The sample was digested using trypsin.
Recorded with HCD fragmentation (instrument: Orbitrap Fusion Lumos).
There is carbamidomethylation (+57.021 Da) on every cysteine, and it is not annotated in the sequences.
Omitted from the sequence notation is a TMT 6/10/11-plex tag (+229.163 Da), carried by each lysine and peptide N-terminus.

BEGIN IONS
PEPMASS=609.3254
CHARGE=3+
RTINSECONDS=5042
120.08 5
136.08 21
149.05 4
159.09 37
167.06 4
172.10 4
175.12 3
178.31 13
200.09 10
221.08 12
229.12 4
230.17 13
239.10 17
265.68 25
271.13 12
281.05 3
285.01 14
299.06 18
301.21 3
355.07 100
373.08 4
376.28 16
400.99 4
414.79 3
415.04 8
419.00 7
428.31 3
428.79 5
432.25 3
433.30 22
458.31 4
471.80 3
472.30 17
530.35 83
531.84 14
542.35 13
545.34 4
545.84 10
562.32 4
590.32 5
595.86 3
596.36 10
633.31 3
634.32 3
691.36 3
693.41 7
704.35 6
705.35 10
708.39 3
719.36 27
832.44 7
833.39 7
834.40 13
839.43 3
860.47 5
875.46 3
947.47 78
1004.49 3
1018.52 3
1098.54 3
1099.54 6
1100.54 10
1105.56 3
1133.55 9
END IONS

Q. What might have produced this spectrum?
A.
1. AMGTEIDWYPGK: 99%

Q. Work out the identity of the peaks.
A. [(530.35, "y3"), (947.47, "b7"), (159.09, "Imm-W"), (719.36, "b5"), (265.68, "y3^2"), (433.30, "y2"), (136.08, "Imm-Y"), (376.28, "y1"), (230.17, "intact tag"), (1133.55, "b8"), (832.44, "b6"), (693.41, "y4"), (590.32, "b4"), (562.32, "a4"), (229.12, "internal-ID"), (691.36, "a5"), (432.25, "b2"), (1105.56, "a8"), (301.21, "b1")]